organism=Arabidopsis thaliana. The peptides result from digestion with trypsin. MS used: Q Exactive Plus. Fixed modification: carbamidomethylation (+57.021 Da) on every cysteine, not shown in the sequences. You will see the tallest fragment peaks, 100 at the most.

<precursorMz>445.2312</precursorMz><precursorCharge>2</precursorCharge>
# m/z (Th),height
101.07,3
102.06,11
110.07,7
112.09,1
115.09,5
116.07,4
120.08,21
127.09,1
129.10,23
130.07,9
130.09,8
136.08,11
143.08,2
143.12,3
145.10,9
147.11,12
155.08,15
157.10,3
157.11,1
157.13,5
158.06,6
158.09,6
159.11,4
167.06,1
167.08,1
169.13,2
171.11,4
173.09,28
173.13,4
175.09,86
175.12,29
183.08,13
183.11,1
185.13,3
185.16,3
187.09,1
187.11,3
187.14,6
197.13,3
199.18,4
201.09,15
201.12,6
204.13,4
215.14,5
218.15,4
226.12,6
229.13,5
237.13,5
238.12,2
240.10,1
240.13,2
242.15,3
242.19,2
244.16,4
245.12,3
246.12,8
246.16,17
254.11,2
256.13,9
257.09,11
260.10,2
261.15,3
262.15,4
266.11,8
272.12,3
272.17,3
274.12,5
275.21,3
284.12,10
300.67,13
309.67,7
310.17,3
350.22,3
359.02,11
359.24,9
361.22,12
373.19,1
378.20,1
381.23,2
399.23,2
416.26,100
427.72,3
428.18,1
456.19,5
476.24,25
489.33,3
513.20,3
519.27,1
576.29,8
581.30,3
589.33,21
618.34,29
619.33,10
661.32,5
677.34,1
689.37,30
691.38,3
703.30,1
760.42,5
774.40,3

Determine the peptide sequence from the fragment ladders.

With a charge of 2+, the precursor at m/z 445.2312 amounts to 888.448 Da as a neutral molecule.

y series, read from the C-terminus, beginning at water plus a proton (19.018):
y1 175.12: +156.10 = R
y2 246.16: +71.04 = A
y3 359.24: +113.08 = L/I
y4 416.26: +57.02 = G
y? 618.34: +202.08 = a gap consistent with A + M, or T + T
y? 689.37: +71.03 = A
y? 760.42: +71.05 = A
MH+ minus the last y ion: 129.04 = E

b ladder (N-terminus first), start = proton (1.007):
b2 201.09: +200.08 = a gap consistent with A + E
b3 272.12: +71.03 = A

These steps get as far as EAA<202.08>GLAR, leaving the gaps open. Any L could be I.

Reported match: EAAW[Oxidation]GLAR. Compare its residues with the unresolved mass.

The gap of 202.08 is W[Oxidation], calculated 202.074.
Total: 888.445 Da calculated, 888.448 Da from the precursor.

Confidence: probable
Annotated peaks:
- 416.26: y4
- 689.37: y6
- 618.34: y5
- 175.12: y1
- 173.09: a2
- 246.16: y2
- 201.09: b2
- 183.08: b2-H2O
- 102.06: a1
- 359.24: y3
- 309.67: y5^2
- 158.09: y1-NH3
- 229.13: y2-NH3
- 760.42: y7
- 456.19: b4-H2O
- 513.20: b5-H2O
- 242.15: internal-GLA
- 272.12: b3
- 254.11: b3-H2O
- 399.23: y4-NH3
- 157.11: y1-H2O
- 373.19: internal-W[Oxidation]GL
- 112.09: immonium R-NH3